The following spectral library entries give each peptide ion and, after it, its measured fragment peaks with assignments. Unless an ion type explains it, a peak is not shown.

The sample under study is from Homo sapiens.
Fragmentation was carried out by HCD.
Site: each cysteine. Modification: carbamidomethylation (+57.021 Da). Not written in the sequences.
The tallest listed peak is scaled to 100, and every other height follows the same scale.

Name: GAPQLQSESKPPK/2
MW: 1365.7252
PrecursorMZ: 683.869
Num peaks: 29
129.102 19 y1-H2O
130.086 2 y1-NH3
147.113 4 y1
198.123 13 a3
216.134 5 internal SK
226.118 100 b3
226.155 11 y2-H2O
227.140 2 y2-NH3
242.150 4 internal QL
244.165 25 y2
323.208 14 y3-H2O
337.150 5 b4-NH3
339.202 17 internal PQL
341.218 98 y3
450.237 4 b5-NH3
467.261 13 b5
469.312 4 y4
554.291 3 internal PQLQS
556.346 11 y5
562.800 4 y10-NH3^2
578.291 3 b6-NH3
610.837 9 y11-H2O^2
611.331 9 y11-NH3^2
619.841 76 y11^2
667.373 4 y6-H2O
772.416 23 y7
883.456 9 y8-NH3
900.470 21 y8
1013.563 36 y9
Probability correct: 0.99

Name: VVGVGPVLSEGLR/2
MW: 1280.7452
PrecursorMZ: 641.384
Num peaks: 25
169.134 7 internal PV-CO
171.150 38 a2
175.120 7 y1
197.130 5 internal PV
199.145 29 b2
254.150 4 internal VGP
256.166 42 b3
310.214 3 internal PVL
313.188 11 internal VGVG
327.240 17 a4
345.226 8 y3
355.234 3 b4
435.757 9 y8^2
464.268 8 y9^2
474.267 4 y4
533.309 6 y11-H2O^2
561.302 19 y5
632.376 3 precursor-H2O^2
674.386 22 y6
773.457 4 y7
870.507 48 y8
910.506 3 y9-NH3
927.528 100 y9
1026.596 7 y10
1083.619 59 y11
Probability correct: 0.99

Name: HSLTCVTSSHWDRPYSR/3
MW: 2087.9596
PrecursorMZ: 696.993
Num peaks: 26
175.119 13 y1
197.103 12 a2
201.123 3 internal SL
225.098 62 b2
320.171 6 b3-H2O
338.181 7 b3
339.688 18 y5^2
421.216 3 b4-H2O
490.248 6 y7^2
522.272 12 y4
661.336 3 y5-NH3
678.373 18 y5
690.990 72 precursor-H2O^3
745.868 9 y12^2
817.366 6 y13-NH3^2
825.872 17 y13^2
867.390 5 y14-H2O^2
868.390 7 b8-H2O
876.399 51 y14^2
923.933 6 y15-H2O^2
932.942 65 y15^2
962.440 3 y7-NH3
967.954 23 y16-NH3^2
973.440 7 b9
976.457 100 y16^2
1374.623 5 y11-NH3
Probability correct: 0.99

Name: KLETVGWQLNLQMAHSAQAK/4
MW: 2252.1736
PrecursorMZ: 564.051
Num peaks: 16
129.102 53 y1-H2O
130.086 9 y1-NH3
147.113 21 y1
159.092 100 immonium W
200.139 10 y2-H2O
218.151 11 y2
371.230 13 b3
444.222 10 internal TVGW
504.278 17 y5
571.348 33 b5
628.367 64 b6
641.336 18 y6
712.382 14 y7
814.448 34 b7
843.420 19 y8
942.495 23 b8
Probability correct: 0.99